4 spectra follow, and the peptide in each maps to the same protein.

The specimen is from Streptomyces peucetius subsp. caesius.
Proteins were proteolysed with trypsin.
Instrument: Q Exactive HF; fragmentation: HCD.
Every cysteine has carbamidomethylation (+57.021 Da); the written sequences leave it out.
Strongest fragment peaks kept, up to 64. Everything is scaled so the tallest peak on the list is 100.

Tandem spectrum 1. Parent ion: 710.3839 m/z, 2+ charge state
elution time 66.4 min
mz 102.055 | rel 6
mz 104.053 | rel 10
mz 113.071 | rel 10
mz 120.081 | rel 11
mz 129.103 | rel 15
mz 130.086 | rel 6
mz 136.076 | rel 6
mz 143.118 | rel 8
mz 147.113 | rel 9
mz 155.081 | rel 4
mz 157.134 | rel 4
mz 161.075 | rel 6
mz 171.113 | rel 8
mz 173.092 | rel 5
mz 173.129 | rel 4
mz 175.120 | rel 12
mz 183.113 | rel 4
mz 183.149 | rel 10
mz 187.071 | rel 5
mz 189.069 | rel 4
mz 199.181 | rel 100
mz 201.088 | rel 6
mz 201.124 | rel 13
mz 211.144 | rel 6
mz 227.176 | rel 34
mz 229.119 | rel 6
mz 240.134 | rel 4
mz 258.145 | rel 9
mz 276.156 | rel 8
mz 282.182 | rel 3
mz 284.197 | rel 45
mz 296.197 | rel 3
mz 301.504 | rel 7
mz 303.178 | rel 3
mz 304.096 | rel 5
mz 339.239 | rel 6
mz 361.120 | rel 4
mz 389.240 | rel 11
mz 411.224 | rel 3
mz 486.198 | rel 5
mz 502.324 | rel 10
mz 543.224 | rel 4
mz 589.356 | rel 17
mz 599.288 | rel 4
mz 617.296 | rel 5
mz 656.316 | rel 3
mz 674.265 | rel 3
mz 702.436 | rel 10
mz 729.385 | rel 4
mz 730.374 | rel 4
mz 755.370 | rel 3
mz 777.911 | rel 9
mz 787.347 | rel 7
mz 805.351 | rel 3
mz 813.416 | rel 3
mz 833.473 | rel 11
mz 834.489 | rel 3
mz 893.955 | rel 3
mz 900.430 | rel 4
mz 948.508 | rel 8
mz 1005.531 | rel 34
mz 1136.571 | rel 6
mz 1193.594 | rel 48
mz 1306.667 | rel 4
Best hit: ILGMGDMLSLIEK
Confidence: firm, 99%
Also possible: none in contention
Peak labels:
* 102.055 = imm E
* 104.053 = imm M
* 129.103 = y1-H2O
* 130.086 = y1-NH3
* 143.118 = int. LG-CO
* 147.113 = y1
* 161.075 = int. GM-CO
* 171.113 = int. LG
* 173.129 = int. LS-CO
* 183.113 = int. LS-H2O
* 189.069 = int. GM
* 199.181 = a2
* 201.124 = int. LS
* 227.176 = b2
* 258.145 = y2-H2O
* 276.156 = y2
* 284.197 = b3
* 304.096 = int. MGD
* 361.120 = int. GMGD
* 389.240 = y3
* 502.324 = y4
* 589.356 = y5
* 702.436 = y6
* 900.430 = b9-H2O
* 948.508 = y8
* 1005.531 = y9
* 1136.571 = y10
* 1193.594 = y11
* 1306.667 = y12

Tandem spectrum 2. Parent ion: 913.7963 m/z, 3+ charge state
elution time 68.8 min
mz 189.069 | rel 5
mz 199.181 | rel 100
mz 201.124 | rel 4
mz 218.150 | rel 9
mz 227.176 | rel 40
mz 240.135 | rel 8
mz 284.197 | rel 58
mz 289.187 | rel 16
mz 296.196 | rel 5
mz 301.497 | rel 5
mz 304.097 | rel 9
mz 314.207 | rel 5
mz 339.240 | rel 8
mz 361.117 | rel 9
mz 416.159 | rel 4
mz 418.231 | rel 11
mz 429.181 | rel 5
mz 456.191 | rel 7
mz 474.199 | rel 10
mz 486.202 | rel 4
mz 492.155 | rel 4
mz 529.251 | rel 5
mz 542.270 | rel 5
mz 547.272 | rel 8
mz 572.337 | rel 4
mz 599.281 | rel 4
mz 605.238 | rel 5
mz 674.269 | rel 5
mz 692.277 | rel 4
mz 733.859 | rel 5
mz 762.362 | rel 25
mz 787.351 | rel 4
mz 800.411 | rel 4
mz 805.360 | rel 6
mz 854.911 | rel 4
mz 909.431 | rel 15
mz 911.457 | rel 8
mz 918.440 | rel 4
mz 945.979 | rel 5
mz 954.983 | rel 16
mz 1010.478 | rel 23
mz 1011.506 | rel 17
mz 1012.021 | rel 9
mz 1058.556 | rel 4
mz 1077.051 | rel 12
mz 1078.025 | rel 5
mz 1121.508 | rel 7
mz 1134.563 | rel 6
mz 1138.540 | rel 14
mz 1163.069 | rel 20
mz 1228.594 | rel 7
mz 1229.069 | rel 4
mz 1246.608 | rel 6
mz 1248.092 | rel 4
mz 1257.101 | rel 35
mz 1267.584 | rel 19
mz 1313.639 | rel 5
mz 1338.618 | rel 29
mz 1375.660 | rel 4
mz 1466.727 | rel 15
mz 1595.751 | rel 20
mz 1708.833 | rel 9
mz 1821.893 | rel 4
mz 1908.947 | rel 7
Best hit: ILGMGDMLSLIEKAEQTFSQEEAAK
Confidence: firm, 99%
Also possible: none in contention
Peak labels:
* 189.069 = int. GM
* 199.181 = a2
* 201.124 = y2-NH3
* 218.150 = y2
* 227.176 = b2
* 284.197 = b3
* 289.187 = y3
* 296.196 = int. LSL-H2O
* 304.097 = int. MGD
* 314.207 = int. LSL
* 361.117 = int. GMGD
* 418.231 = y4
* 547.272 = y5
* 733.859 = y13 2+
* 762.362 = y7
* 854.911 = y15 2+
* 909.431 = y8
* 911.457 = y16 2+
* 918.440 = b9
* 945.979 = y17-H2O 2+
* 954.983 = y17 2+
* 1010.478 = y9
* 1077.051 = y19 2+
* 1121.508 = y10-NH3
* 1134.563 = y20 2+
* 1138.540 = y10
* 1163.069 = y21 2+
* 1228.594 = y22 2+
* 1248.092 = y23-H2O 2+
* 1257.101 = y23 2+
* 1267.584 = y11
* 1313.639 = y24 2+
* 1338.618 = y12
* 1466.727 = y13
* 1595.751 = y14
* 1708.833 = y15
* 1908.947 = y17

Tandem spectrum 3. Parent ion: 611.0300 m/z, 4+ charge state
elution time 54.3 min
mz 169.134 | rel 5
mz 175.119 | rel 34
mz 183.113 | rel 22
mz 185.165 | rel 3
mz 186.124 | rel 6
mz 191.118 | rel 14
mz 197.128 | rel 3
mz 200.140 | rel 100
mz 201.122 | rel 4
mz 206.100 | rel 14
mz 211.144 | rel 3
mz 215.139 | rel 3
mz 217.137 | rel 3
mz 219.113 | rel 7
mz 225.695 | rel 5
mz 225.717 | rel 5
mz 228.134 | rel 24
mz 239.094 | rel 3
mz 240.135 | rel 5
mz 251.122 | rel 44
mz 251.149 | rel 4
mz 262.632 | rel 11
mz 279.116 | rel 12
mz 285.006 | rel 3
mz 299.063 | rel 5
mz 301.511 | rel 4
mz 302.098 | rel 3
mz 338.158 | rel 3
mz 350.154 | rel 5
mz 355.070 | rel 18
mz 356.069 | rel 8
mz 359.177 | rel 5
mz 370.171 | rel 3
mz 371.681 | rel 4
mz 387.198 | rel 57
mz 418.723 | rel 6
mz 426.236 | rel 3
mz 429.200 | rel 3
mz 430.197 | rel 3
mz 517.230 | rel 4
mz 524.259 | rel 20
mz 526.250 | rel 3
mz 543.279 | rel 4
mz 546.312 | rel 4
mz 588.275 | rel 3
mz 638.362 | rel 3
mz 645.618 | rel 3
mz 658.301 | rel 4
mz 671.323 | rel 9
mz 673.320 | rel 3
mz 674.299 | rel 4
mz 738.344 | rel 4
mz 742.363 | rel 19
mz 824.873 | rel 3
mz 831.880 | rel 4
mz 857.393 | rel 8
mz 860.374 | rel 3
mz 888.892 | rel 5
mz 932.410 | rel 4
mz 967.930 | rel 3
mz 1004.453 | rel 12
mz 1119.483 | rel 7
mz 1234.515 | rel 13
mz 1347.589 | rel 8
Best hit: NVM[Oxidation]FASNGEKLDDFDAFHPDR
Confidence: firm, 99%
Also possible: none in contention
Peak labels:
* 175.119 = y1
* 186.124 = a2
* 262.632 = y4 2+
* 370.171 = y3-NH3
* 371.681 = y6 2+
* 387.198 = y3
* 429.200 = y7 2+
* 524.259 = y4
* 671.323 = y5
* 674.299 = y11 2+
* 738.344 = y12 2+
* 742.363 = y6
* 857.393 = y7
* 1004.453 = y8
* 1119.483 = y9
* 1234.515 = y10
* 1347.589 = y11

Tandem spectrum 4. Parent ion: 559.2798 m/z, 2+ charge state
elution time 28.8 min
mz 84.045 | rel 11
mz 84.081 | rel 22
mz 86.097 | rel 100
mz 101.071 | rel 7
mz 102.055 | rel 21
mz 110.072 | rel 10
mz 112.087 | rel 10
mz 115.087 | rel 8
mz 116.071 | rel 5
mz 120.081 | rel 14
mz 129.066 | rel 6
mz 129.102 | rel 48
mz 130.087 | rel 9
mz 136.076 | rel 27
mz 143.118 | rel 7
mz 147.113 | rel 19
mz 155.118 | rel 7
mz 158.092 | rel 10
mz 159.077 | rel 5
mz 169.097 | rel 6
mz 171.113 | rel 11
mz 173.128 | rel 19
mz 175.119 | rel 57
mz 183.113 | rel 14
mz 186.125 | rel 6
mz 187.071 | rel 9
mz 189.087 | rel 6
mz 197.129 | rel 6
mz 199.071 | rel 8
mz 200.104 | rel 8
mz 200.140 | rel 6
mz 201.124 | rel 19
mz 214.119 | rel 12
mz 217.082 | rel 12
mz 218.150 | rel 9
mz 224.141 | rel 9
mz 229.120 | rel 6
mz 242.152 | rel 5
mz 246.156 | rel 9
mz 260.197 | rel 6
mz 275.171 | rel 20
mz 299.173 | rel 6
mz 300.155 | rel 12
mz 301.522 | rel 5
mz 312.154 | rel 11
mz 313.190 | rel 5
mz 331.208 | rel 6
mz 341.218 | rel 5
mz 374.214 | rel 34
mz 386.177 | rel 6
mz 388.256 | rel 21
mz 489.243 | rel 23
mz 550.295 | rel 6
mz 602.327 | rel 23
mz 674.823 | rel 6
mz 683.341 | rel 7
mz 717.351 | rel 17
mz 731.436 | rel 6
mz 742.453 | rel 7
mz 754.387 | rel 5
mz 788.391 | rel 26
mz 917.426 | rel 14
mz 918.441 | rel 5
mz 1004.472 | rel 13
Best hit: LSEADIDGAAR
Confidence: firm, 99%
Also possible: none in contention
Peak labels:
* 84.045 = imm E-H2O
* 86.097 = imm L/I
* 101.071 = int. GA-CO
* 102.055 = imm E
* 112.087 = imm R-NH3
* 129.066 = int. GA
* 158.092 = y1-NH3
* 159.077 = int. AD-CO
* 173.128 = a2
* 175.119 = y1
* 183.113 = b2-H2O
* 187.071 = int. AD
* 189.087 = int. SE-CO
* 199.071 = int. SE-H2O
* 200.104 = int. GAA
* 201.124 = b2
* 217.082 = int. SE
* 229.120 = int. DI
* 246.156 = y2
* 300.155 = int. ADI
* 312.154 = b3-H2O
* 374.214 = y4
* 489.243 = y5
* 602.327 = y6
* 717.351 = y7
* 788.391 = y8
* 917.426 = y9
* 1004.472 = y10

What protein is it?
Signal recognition particle protein (ffh, A0ABY6IG31).

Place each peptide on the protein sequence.
LSEADIDGAAR (22-32), NVMFASNGEKLDDFDAFHPDR (271-291), ILGMGDMLSLIEK (296-308), ILGMGDMLSLIEKAEQTFSQEEAAK (296-320).

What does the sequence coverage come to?
57 of its 516 residues (11%).